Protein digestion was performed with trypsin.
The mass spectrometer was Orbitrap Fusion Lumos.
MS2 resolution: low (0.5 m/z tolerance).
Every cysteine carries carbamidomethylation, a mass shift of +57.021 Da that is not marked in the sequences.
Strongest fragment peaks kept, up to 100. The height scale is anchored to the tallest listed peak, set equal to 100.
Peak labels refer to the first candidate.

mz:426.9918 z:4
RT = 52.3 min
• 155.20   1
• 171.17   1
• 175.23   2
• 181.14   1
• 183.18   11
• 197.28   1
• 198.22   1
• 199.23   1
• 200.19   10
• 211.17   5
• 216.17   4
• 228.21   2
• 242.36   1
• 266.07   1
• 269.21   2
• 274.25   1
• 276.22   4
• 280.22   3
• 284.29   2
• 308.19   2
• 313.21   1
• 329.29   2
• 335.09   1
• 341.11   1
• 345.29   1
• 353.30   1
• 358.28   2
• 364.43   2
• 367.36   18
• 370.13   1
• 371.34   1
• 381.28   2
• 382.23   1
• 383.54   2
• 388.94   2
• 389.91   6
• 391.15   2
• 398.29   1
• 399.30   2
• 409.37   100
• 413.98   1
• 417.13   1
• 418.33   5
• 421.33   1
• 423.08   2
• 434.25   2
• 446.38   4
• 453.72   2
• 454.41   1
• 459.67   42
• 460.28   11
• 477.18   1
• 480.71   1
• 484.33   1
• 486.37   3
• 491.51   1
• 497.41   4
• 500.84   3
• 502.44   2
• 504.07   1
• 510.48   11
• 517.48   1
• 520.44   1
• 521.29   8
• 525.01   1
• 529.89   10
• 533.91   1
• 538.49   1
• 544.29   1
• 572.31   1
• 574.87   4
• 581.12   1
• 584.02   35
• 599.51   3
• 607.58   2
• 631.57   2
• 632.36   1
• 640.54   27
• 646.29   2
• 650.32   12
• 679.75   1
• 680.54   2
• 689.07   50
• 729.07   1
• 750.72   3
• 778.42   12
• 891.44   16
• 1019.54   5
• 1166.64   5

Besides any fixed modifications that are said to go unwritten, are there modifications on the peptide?
None to report.

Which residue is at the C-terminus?
Arginine, i.e. R.

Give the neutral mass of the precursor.
It is 1703.938 Da, since (m/z − 1.00728) × 4 gives that value.

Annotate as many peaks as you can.
175.23 y1, 434.25 y3, 650.32 y5, 778.42 y6, 891.44 y7, 446.38 y7++, 1019.54 y8, 510.48 y8++, 1166.64 y9, 584.02 y9++, 640.54 y10++, 689.07 y11++, 459.67 y11+++, 216.17 b2, 574.87 y9-H2O++, 631.57 y10-H2O++

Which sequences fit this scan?
TNLPIFKLKESCVR
Match probability: 0.99